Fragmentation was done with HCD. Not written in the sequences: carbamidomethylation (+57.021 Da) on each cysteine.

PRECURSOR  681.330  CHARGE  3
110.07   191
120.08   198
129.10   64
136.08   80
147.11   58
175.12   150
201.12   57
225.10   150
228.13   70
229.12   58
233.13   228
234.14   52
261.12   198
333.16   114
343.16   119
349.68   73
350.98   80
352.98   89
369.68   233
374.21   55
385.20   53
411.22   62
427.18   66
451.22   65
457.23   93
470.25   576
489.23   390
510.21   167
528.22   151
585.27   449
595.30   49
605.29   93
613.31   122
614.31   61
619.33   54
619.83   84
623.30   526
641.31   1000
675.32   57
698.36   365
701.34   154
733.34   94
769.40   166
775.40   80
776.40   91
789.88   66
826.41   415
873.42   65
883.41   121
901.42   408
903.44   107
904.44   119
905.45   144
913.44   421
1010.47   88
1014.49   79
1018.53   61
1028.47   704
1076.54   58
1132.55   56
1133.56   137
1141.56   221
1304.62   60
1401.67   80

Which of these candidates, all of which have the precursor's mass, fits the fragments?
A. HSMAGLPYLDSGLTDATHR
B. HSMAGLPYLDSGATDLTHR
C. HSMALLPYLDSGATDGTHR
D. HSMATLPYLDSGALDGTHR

D: HSMATLPYLDSGALDGTHR. How many b and y ions match? 3 for A, 4 for B, 10 for C and 22 for D.

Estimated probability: 0.99
Fragment assignments:
  641.31 b6
  1028.47 y10
  470.25 y4
  623.30 b6-18
  585.27 y5
  913.44 y9
  826.41 y8
  901.42 b8
  489.23 internal-PYLD
  698.36 y6
  369.68 b7(2+)
  233.13 internal-PY-28
  1141.56 y11
  261.12 internal-PY
  110.07 immonium H
  510.21 b5-18
  769.40 y7
  701.34 y13(2+)
  528.22 b5
  175.12 y1
  225.10 b2
  613.31 a6
  883.41 b8-18
  457.23 y9(2+)
  1010.47 y10-18
  136.08 immonium Y
  1401.67 y13
  349.68 y6(2+)
  427.18 b4
  451.22 b8(2+)
  1304.62 y12
  229.12 internal-LD
  201.12 internal-LD-28
  675.32 prec-18(3+)
  374.21 internal-LPY
  385.20 y7(2+)